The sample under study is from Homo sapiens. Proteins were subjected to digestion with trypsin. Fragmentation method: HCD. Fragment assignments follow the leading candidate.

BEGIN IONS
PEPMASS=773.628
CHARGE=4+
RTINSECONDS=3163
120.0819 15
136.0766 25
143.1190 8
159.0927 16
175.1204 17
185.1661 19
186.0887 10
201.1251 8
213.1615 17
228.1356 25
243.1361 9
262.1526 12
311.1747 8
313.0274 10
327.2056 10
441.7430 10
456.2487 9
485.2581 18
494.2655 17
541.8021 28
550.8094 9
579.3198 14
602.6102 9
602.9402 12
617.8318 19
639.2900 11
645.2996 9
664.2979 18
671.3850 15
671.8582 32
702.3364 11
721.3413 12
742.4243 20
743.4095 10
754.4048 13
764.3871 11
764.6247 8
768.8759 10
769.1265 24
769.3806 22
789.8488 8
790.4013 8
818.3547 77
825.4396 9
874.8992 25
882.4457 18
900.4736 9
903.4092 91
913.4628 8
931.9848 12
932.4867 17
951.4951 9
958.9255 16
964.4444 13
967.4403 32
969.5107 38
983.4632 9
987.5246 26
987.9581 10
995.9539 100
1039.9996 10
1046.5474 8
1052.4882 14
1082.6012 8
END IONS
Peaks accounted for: 494.2655 [y(8)++], 645.2996 [y(18)+++], 995.9539 [y(19)++ +G], 671.3850 [b(6)], 742.4243 [b(7) +A], 900.4736 [b(9) +TG], 987.5246 [b(10) +S], 485.2581 [y(8)-H2O++], 825.4396 [b(8)-H2O], 969.5107 [b(10)-H2O], 1082.6012 [b(11)-H2O], 768.8759 [p-H2O++++], 769.1265 [p-NH3++++], 228.1356 [int(GLG)], 120.0819 [imm(F)], 136.0766 [imm(Y)], 769.3806 [p-NH3++++ iso1]
Proposed sequence: LPFVDVATGSLGQGLGTAC(+57.02)GMAYTGKYLDK with an M+1 precursor (low) or LPFVDVATGSLGQ(+0.98)GLGTAC(+57.02)GMAYTGKYLDK (very low)